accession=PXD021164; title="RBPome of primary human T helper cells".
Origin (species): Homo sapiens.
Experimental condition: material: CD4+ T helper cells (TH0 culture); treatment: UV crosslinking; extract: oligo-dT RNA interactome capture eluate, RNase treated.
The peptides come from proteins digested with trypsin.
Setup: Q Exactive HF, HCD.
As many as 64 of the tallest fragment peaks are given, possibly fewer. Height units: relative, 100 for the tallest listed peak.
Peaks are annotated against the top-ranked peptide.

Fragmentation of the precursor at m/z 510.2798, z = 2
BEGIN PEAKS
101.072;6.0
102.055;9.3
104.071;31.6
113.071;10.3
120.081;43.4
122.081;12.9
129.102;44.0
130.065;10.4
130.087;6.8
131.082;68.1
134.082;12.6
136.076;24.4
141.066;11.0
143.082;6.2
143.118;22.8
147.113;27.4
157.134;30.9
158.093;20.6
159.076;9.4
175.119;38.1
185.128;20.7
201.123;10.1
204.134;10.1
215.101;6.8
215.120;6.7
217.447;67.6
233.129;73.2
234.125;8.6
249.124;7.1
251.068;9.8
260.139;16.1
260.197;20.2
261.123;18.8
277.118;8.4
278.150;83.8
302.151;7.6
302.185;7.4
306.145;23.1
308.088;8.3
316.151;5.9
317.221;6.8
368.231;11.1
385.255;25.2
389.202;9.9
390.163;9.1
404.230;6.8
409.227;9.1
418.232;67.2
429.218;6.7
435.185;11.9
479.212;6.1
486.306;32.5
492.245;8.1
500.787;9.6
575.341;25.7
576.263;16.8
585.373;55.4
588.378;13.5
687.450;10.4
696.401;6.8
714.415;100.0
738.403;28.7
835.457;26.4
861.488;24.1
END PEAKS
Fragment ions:
175.119 y_1 +R
385.255 y_3 +PI
486.306 y_4 +T
585.373 y_5 +V
714.415 y_6 +E
861.488 y_7 +F
159.076 b_1 +(+57.02)-T
306.145 b_2 +F
435.185 b_3 +E
158.093 y_1-NH3
368.231 y_3-NH3
696.401 y_6-H2O
131.082 a_1
278.150 a_2
102.055 imm. E
120.081 imm. F
Candidates, best first:
1) (+57.02)-TFEVTPIR - 0.80
2) something unlisted - 0.20